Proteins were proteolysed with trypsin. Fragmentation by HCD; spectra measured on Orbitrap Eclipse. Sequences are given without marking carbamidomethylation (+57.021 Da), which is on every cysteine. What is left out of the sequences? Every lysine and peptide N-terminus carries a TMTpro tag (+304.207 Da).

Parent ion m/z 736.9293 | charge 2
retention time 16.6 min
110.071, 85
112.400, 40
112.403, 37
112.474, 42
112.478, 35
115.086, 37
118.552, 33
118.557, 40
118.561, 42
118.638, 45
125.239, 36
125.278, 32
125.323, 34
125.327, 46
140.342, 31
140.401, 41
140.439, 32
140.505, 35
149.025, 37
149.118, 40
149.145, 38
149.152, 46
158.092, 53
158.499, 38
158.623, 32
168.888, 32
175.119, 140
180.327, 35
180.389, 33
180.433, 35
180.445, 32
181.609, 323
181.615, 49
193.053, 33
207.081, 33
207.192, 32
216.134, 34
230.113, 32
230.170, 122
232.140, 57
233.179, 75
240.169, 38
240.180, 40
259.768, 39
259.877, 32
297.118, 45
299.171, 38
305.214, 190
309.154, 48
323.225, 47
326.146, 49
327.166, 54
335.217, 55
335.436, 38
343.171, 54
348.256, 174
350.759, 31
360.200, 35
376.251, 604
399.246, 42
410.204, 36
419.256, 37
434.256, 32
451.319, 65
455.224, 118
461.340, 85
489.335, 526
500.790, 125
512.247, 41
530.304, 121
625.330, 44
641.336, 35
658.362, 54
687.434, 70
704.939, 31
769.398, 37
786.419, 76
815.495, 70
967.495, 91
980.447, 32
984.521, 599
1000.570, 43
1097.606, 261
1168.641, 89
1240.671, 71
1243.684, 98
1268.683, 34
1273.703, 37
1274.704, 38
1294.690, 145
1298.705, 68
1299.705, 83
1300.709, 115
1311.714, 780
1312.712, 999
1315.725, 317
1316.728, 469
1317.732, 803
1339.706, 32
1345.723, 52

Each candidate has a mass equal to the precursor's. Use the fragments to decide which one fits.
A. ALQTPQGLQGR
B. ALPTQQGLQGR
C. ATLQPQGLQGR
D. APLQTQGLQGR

Candidate B, ALPTQQGLQGR. The b and y ion matches total 11 for A, 13 for B, 9 for C and 10 for D.

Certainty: confident, 99%
Fragment annotation: y1 (175.119); y2 (232.140); y3 (360.200); y5 (530.304); y6 (658.362); y7 (786.419); y9 (984.521); y10 (1097.606); b1 (376.251); b2 (489.335); b4 (687.434); b5 (815.495); b7 (1000.570); y1-NH3 (158.092); y3-NH3 (343.171); y6-NH3 (641.336); y7-NH3 (769.398); y9-NH3 (967.495); a1 (348.256); a2 (461.340); int(QGL) (299.171); int(PTQ-H2O) (309.154); int(PTQ) (327.166); int(PTQQ) (455.224); int(PTQQG) (512.247); int(PTQQGL) (625.330); intact tag (305.214)